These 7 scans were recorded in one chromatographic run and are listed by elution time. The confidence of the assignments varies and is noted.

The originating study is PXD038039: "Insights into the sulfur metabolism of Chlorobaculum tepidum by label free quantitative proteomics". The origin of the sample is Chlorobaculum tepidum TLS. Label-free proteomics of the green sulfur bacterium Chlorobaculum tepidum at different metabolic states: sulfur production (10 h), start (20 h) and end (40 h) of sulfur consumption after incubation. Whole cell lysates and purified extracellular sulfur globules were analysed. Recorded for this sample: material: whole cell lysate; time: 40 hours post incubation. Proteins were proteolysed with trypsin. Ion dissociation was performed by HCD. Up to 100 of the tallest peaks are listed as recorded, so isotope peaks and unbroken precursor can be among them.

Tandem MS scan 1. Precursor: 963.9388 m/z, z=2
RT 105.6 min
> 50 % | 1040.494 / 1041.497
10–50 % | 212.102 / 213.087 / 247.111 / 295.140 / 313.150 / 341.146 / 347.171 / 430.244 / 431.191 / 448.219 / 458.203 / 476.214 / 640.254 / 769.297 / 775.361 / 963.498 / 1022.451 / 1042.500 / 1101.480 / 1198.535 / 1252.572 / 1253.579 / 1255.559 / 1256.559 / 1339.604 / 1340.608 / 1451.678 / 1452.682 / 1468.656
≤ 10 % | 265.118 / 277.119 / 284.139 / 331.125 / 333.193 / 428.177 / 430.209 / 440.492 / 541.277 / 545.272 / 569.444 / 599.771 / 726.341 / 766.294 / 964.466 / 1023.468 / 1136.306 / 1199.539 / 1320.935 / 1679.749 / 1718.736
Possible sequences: {"TGPGYPVGPPNDTDEPWK": "fairly high, 90%"}
Peak labels:
333.19: y2
430.24: y3
775.36: y6
1101.48: y9
1198.54: y10
599.77: y10++
1255.56: y11
1451.68: y13
726.34: y13++
313.15: b4
476.21: b5
541.28: y4-H2O
295.14: b4-H2O
458.20: b5-H2O
448.22: a5
212.10: internal GPG
331.13: internal NDT
428.18: internal PNDT
640.25: internal PPNDTD
1199.54: y10 iso1
1256.56: y11 iso1
1452.68: y13 iso1

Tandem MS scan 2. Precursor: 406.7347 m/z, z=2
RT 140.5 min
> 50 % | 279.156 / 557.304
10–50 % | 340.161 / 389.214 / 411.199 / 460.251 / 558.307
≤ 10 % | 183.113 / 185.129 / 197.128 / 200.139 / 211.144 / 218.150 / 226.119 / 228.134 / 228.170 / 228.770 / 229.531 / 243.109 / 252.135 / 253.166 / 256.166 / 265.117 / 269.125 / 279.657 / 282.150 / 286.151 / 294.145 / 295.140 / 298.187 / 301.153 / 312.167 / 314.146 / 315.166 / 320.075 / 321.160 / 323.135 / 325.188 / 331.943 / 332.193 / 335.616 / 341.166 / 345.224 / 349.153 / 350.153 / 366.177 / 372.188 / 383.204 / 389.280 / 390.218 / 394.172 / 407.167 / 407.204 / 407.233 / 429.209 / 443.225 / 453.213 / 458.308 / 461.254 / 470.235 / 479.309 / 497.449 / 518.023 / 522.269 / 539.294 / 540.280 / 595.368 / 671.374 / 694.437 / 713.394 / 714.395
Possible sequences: {"VGVPAGNAK": "high, 99%"}
Peak labels:
218.15: y2
332.19: y3
389.21: y4
460.25: y5
557.30: y6
279.16: y6++
713.39: y8
256.17: b3
200.14: y2-H2O
315.17: y3-NH3
372.19: y4-NH3
443.23: y5-NH3
540.28: y6-NH3
228.17: a3
197.13: internal VP
226.12: internal PAG
243.11: internal AGN
314.15: internal AGNA
325.19: internal GVPA
340.16: internal PAGN
411.20: internal PAGNA
279.66: y6++ iso1
341.17: internal PAGN iso1
390.22: y4 iso1
461.25: y5 iso1
558.31: y6 iso1
714.40: y8 iso1

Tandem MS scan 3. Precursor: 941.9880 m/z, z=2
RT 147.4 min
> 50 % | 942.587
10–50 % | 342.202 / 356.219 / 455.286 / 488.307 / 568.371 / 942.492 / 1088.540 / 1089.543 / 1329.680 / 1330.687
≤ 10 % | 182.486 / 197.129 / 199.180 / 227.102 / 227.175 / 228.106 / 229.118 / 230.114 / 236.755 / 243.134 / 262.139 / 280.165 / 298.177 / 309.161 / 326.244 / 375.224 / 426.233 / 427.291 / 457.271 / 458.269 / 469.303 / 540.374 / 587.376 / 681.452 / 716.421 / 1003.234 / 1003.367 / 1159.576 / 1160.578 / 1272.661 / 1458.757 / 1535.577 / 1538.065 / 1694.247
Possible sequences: {"PVTQQGLAPYFTEYIR": "fairly high, 90%"}
Peak labels:
1088.54: y8
1159.58: y9
1272.66: y10
1329.68: y11
197.13: b2
298.18: b3
426.23: b4
280.17: b3-H2O
1089.54: y8 iso1
1160.58: y9 iso1
1330.69: y11 iso1

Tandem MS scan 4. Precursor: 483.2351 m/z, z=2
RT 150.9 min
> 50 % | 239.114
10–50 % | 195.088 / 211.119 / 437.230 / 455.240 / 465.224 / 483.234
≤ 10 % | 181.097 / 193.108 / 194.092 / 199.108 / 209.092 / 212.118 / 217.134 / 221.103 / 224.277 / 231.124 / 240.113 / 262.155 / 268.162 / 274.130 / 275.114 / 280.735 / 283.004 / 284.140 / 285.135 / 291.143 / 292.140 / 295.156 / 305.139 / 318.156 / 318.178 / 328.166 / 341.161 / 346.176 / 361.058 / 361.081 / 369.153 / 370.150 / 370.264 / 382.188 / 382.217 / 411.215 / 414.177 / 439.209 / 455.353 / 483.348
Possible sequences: no reliable match

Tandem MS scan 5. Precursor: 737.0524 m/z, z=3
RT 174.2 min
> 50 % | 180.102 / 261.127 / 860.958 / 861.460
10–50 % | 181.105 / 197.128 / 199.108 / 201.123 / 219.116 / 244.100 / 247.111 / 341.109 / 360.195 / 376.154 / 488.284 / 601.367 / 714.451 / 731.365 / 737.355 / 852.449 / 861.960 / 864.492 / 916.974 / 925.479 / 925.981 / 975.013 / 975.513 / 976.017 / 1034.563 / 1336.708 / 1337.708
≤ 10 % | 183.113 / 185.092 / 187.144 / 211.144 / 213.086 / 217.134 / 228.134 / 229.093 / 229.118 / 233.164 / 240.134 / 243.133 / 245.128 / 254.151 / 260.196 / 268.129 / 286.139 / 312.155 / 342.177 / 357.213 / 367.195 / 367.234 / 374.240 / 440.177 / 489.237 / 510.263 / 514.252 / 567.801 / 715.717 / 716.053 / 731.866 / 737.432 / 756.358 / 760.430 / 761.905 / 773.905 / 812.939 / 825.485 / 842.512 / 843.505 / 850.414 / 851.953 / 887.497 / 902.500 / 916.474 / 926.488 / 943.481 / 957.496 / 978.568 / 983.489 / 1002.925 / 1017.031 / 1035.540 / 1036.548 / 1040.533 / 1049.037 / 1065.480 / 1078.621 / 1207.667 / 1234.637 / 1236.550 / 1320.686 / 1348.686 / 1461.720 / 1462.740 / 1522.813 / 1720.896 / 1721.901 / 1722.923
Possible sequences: {"IM(ox)VEPTSVEETIQILNNIK and a sodium ion in place of a proton (+21.982 Da), position not fixed by the fragments": "fairly high, 90%"}
Peak labels:
260.20: y2
374.24: y3
488.28: y4
601.37: y5
714.45: y6
842.51: y7
1207.67: y10
1336.71: y11
1522.81: y13
761.91: y13++
1720.90: y15
860.96: y15++
925.48: y16++
975.01: y17++
261.13: b2
360.20: b3
489.24: b4
357.21: y3-NH3
825.49: y7-NH3
851.95: y15-H2O++
852.45: y15-NH3++
916.47: y16-H2O++
916.97: y16-NH3++
197.13: b2-CH4SO
756.36: b7-H2O
1236.55: b11-H2O
715.72: p-CH4SO+++
199.11: internal PT
201.12: internal VE-CO
219.12: internal M(ox)V-CO
228.13: internal LN
229.09: internal NN
229.12: internal VE
247.11: internal M(ox)V
268.13: internal PTS-H2O
286.14: internal PTS
342.18: internal LNN
376.15: internal M(ox)VE
514.25: internal PTSVE
716.05: p-CH4SO+++ iso1
861.46: y15++ iso1
861.96: y15++ iso2
925.98: y16++ iso1
926.49: y16++ iso2
975.51: y17++ iso1
976.02: y17++ iso2
1337.71: y11 iso1
1721.90: y15 iso1

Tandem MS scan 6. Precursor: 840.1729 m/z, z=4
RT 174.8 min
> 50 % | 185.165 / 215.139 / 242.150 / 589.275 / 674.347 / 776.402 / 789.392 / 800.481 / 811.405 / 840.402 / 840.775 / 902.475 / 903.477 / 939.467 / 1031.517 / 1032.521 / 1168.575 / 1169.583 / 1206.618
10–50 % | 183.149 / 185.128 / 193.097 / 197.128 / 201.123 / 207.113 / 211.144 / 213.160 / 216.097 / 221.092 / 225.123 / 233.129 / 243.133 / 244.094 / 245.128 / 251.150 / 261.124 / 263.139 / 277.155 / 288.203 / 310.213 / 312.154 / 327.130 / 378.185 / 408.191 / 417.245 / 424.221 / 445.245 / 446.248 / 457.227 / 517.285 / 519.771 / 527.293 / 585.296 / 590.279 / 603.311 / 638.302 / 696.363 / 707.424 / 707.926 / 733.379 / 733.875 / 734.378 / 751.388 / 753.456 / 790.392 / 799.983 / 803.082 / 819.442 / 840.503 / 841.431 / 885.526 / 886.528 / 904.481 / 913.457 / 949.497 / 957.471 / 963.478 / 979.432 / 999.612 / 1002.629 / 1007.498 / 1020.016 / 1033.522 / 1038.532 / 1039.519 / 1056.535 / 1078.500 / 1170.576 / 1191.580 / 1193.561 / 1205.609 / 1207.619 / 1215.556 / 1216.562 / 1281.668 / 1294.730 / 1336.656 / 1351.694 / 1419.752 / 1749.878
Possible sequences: {"IQFSQDYSHLVLTLEDGQIHELSLPAMDR picked at isotope +2": "fairly high, 90%"}
Peak labels:
589.28: y5
789.39: y7
902.48: y8
1031.52: y9
1168.58: y10
1281.67: y11
733.88: y13++
811.41: y28++++
242.15: b2
696.36: y12-H2O++
225.12: b2-NH3
590.28: y5 iso1
734.38: y13++ iso1
790.39: y7 iso1
903.48: y8 iso1
904.48: y8 iso2
1032.52: y9 iso1
1033.52: y9 iso2
1169.58: y10 iso1

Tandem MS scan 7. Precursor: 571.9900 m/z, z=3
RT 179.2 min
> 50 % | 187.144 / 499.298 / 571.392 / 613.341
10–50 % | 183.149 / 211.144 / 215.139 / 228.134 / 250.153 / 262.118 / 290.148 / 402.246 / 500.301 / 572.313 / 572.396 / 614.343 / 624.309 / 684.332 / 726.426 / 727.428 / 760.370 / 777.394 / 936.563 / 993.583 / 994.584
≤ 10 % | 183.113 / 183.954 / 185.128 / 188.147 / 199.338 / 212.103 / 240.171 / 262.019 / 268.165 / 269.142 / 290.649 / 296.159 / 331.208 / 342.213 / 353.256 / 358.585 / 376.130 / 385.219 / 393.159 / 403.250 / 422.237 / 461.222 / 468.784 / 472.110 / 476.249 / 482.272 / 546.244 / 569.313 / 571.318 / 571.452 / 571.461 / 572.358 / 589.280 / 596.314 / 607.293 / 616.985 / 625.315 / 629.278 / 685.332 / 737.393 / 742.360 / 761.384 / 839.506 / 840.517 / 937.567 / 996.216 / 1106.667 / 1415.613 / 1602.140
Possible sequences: {"TIFNMLGPIINPAGVR picked at isotope +1": "high, 99%"}
Peak labels:
331.21: y3
402.25: y4
499.30: y5
250.15: y5++
613.34: y6
726.43: y7
839.51: y8
936.56: y9
468.78: y9++
993.58: y10
1106.67: y11
215.14: b2
476.25: b4
607.29: b5
777.39: b7
385.22: y4-NH3
482.27: y5-NH3
596.31: y6-NH3
589.28: b5-H2O
760.37: b7-NH3
187.14: a2
183.15: internal PI-CO
211.14: internal PI
212.10: internal NP
228.13: internal IN
262.12: internal FN
268.17: internal LGP
393.16: internal FNM
188.15: a2 iso1
403.25: y4 iso1
500.30: y5 iso1
614.34: y6 iso1
727.43: y7 iso1
840.52: y8 iso1
937.57: y9 iso1
994.58: y10 iso1